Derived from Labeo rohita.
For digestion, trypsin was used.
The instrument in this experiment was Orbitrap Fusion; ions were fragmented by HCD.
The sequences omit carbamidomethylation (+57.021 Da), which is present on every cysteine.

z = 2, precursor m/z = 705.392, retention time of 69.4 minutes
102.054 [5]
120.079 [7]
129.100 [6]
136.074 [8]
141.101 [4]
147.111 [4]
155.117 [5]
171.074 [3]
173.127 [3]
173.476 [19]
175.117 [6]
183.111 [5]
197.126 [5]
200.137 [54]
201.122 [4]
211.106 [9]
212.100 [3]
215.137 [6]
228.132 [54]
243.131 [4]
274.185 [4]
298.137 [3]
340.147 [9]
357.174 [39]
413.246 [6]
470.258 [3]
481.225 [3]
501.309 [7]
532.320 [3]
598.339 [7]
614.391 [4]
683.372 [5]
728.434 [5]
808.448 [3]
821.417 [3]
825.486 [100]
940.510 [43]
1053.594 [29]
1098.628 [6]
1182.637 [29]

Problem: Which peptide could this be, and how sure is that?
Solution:
  NLEIDPNIQVVR (prob. 99%)

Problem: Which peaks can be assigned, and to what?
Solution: imm E = 102.05; y1 = 175.12; a2 = 200.14; b2-NH3 = 211.11; int. PN = 212.10; int. LE-CO = 215.14; b2 = 228.13; int. LE = 243.13; y2 = 274.19; b3-NH3 = 340.15; b3 = 357.17; y7++ = 413.25; b4 = 470.26; y4 = 501.31; y5 = 614.39; y6 = 728.43; y7 = 825.49; y8 = 940.51; y9 = 1053.59; y10 = 1182.64